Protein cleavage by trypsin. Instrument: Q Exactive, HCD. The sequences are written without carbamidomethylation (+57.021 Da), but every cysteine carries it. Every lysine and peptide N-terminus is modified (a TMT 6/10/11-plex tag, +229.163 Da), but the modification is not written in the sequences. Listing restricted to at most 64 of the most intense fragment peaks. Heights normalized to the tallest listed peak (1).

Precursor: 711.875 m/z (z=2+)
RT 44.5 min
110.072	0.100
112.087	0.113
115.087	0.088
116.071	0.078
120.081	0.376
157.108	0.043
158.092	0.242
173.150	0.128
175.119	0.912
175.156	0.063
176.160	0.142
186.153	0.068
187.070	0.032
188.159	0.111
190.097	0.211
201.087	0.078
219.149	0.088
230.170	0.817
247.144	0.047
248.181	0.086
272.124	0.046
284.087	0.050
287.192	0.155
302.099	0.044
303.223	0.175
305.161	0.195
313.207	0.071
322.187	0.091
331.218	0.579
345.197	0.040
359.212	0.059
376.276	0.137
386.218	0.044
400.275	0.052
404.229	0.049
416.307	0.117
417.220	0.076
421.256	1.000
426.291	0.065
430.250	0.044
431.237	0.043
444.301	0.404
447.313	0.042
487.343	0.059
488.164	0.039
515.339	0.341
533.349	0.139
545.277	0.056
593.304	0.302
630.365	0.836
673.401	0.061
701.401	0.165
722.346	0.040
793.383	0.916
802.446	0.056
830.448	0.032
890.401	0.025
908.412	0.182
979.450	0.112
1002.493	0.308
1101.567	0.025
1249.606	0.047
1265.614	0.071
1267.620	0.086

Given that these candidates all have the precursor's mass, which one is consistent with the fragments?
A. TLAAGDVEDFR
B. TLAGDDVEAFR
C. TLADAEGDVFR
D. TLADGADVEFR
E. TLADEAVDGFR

Choice C (TLADAEGDVFR). The b and y ion matches total 8 for A, 8 for B, 16 for C, 10 for D and 12 for E.

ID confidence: confident
Assigned peaks: [(175.119, "y1"), (322.187, "y2"), (421.256, "y3"), (593.304, "y5"), (722.346, "y6"), (793.383, "y7"), (908.412, "y8"), (979.450, "y9"), (331.218, "b1"), (444.301, "b2"), (515.339, "b3"), (630.365, "b4"), (701.401, "b5"), (830.448, "b6"), (1002.493, "b8"), (1101.567, "b9"), (157.108, "y1-H2O"), (158.092, "y1-NH3"), (305.161, "y2-NH3"), (404.229, "y3-NH3"), (890.401, "y8-H2O"), (426.291, "b2-H2O"), (303.223, "a1"), (416.307, "a2"), (487.343, "a3"), (802.446, "a6"), (187.070, "internal-AD"), (201.087, "internal-AE"), (219.149, "internal-VF-CO"), (247.144, "internal-VF"), (272.124, "internal-GDV"), (284.087, "internal-EGD-H2O"), (302.099, "internal-EGD"), (112.087, "immonium R-NH3"), (120.081, "immonium F"), (230.170, "tag ion")]